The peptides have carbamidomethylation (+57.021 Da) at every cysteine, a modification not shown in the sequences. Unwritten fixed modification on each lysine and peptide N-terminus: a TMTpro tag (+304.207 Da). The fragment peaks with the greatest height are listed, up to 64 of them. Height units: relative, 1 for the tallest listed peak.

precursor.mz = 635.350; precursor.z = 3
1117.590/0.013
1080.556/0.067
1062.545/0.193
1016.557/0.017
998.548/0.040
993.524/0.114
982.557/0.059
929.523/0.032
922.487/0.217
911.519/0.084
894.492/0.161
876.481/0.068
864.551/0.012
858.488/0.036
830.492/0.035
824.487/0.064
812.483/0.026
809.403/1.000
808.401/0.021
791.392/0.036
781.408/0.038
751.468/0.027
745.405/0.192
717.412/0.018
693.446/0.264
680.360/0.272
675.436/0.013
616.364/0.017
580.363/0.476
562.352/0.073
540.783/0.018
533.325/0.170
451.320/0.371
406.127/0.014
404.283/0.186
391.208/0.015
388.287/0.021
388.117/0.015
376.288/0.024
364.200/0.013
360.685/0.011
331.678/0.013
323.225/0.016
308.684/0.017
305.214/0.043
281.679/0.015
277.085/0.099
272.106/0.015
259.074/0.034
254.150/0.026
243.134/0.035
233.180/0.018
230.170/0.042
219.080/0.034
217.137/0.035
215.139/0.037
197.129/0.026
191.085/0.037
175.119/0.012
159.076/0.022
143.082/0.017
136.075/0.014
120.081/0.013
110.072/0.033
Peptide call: VEM[Oxidation]EIASMLEK
P(correct): 99%
Elemental formula: C70[13C]14H144N14[15N]4O26S2; Calculated mass: 1903.0292 Da; Share of listed intensity explained: 88%; Bonds covered: 10 of 10; From protein: Tropomodulin-1 isoform X2 (TMOD1, A0A9F5JAH7); Location: 297-307; Observed mass: 1903.028 Da; Stretches of unproven order: none
Assignments: 809.403 b4; 580.363 y2; 451.320 y1; 680.360 b3; 693.446 y3; 922.487 b5; 1062.545 b7-H2O; 745.405 b4-CH4SO; 404.283 b1; 533.325 b2; 894.492 y5-NH3; 993.524 b6; 277.085 int EM[Oxidation]; 911.519 y5; 562.352 y2-H2O; 1080.556 b7; 824.487 y4; 982.557 y6; 305.214 tag ion; 781.408 a4; 191.085 int SM-CO; 215.139 int EI-CO; 791.392 b4-H2O; 858.488 b5-CH4SO; 243.134 int EI; 259.074 int EM[Oxidation]-H2O; 219.080 int SM; 929.523 b6-CH4SO; 376.288 a1; 159.076 int AS; 1016.557 b7-CH4SO; 616.364 b3-CH4SO; 281.679 y2-H2O++; 388.117 int EM[Oxidation]E-H2O; 406.127 int EM[Oxidation]E; 675.436 y3-H2O

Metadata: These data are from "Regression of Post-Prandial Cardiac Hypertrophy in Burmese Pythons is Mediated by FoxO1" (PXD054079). Species of origin: Python bivittatus. Recorded for this sample: material: heart ventricle tissue; mixed: pooled feeding timepoints (TMT multiplex). Digestion: trypsin. MS/MS acquired on Q Exactive HF-X. Where isotope peaks gave a fragment's charge, it was converted to its singly charged m/z.